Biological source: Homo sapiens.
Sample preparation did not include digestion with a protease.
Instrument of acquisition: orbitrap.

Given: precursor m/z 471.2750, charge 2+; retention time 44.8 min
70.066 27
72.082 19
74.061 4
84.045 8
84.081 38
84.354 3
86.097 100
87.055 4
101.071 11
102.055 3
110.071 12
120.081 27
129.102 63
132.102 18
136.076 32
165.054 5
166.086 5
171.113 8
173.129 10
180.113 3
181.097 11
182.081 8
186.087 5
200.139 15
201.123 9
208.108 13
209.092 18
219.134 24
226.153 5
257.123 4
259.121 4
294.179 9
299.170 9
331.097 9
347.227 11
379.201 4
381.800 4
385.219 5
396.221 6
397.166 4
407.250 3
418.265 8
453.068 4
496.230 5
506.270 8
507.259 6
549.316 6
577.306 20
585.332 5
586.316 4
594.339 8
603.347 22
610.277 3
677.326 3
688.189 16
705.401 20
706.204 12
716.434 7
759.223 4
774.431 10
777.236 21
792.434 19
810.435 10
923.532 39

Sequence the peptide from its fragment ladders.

With a charge of 2+, the precursor at m/z 471.2750 amounts to 940.535 Da as a neutral molecule.

Start at 19.018 (water plus a proton) and follow the y series from the C-terminus:
y1 132.102: +113.084 = L/I
y2 219.134: +87.032 = S
y3 347.227: +128.093 = K
y4 418.265: +71.038 = A
y6 603.347: +185.082 = a gap that could be A + N, or G + Q
y7 716.434: +113.087 = L/I
How far from the last y ion to MH+? 225.11 = a gap that could be P + Q

b ladder as read from the N-terminus, with a proton (1.007) as the base:
b? 396.221: +395.214 = an unassigned stretch
b? 810.435: +414.214 = an unassigned stretch
Delta (MH+ - H2O - last b): 113.10 = L/I

Given the precursor mass, the b ion at 396.221 and the y ion at 603.347 break bonds that are 57.02 apart: G
Given the precursor mass, the b ion at 396.221 and the y ion at 418.265 break bonds that are 128.06 apart: Q

What the steps support is <gap 225.11>LGQAKSL; they leave the rest open. Each L may be isoleucine.

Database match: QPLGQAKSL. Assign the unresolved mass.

The gap of 225.11 is QP, calculated 225.111.
Peptide mass: 940.534 Da (calculated).

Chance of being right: 0.99
Fragment assignments:
70.066 immonium P
84.045 immonium Q-NH3
84.081 immonium K-NH3
86.097 immonium L/I
101.071 a1
132.102 y1
171.113 internal-LG
186.087 internal-GQ
200.139 internal-AK
201.123 y2-H2O
208.108 b2-H2O
209.092 b2-NH3
219.134 y2
257.123 internal-GQA
299.170 internal-LGQ
347.227 y3
379.201 b4-NH3
385.219 internal-GQAK
396.221 b4
407.250 y8++
418.265 y4
506.270 b5-H2O
507.259 b5-NH3
577.306 b6-H2O
585.332 y6-H2O
586.316 y6-NH3
603.347 y6
705.401 b7-H2O
716.434 y7
792.434 b8-H2O
810.435 b8